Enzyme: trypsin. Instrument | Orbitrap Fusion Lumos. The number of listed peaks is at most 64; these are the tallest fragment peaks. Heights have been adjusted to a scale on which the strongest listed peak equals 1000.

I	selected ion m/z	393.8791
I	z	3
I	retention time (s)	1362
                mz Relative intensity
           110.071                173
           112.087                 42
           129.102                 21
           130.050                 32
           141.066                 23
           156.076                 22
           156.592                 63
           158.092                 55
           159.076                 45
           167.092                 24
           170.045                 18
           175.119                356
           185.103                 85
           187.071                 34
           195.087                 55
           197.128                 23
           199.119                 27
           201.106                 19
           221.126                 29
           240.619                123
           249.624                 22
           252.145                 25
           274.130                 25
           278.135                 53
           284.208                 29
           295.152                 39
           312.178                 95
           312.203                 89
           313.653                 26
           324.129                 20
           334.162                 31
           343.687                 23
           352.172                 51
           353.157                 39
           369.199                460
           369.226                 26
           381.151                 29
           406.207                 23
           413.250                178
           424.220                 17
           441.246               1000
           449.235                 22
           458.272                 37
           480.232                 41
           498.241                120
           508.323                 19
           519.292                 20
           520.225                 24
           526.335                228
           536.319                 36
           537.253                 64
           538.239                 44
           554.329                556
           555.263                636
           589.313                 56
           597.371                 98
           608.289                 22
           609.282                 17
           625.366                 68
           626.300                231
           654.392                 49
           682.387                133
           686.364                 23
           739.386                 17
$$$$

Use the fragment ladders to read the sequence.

The precursor sits at m/z 393.8791 with charge 3+, so the neutral mass is 1178.615 Da.

Series: y; read from: C-terminus; start: water plus a proton (19.018):
y1 175.119: +156.101 = R
y2 312.178: +137.059 = H
y3 369.199: +57.021 = G
y4 498.241: +129.042 = E
y5 555.263: +57.022 = G
y6 626.300: +71.037 = A
y7 739.386: +113.086 = L/I
MH+ - last y ion: 440.24 = a stretch of undetermined residues

b series from the N-terminal end, starting value H+ (1.007):
b 199.119: +198.112 = a gap, perhaps P + T
b 312.203: +113.084 = L/I
b 441.246: +129.043 = E
b 554.329: +113.083 = L/I
b 625.366: +71.037 = A
b 682.387: +57.021 = G

What the steps support is [198.112 Da]LELAGEGHR; they leave the rest open. Leu and Ile weigh the same, so both are written L.

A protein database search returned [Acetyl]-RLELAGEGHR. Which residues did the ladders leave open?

[Acetyl]-R weighs 198.112, for the gap of 198.112.
The whole peptide comes to 1178.616 Da, against 1178.615 measured.

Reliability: 90%
Fragment ions: imm H 110.071; imm R-NH3 112.087; y2++ 156.592; y1-NH3 158.092; internal GE-CO 159.076; internal GH-CO 167.092; y1 175.119; y3++ 185.103; internal GE 187.071; internal GH 195.087; b1 199.119; b3++ 221.126; y4-H2O++ 240.619; y4++ 249.624; y5++ 278.135; a2 284.208; y2-NH3 295.152; y2 312.178; b2 312.203; y6++ 313.653; internal EGH 324.129; y3-NH3 352.172; y3 369.199; internal GEGH 381.151; a3 413.250; b3-NH3 424.220; b3 441.246; y4-H2O 480.232; y4 498.241; a4 526.335; b4-H2O 536.319; y5-H2O 537.253; y5-NH3 538.239; b4 554.329; y5 555.263; a5 597.371; y6-H2O 608.289; b5 625.366; y6 626.300; a6 654.392; b6 682.387; y7 739.386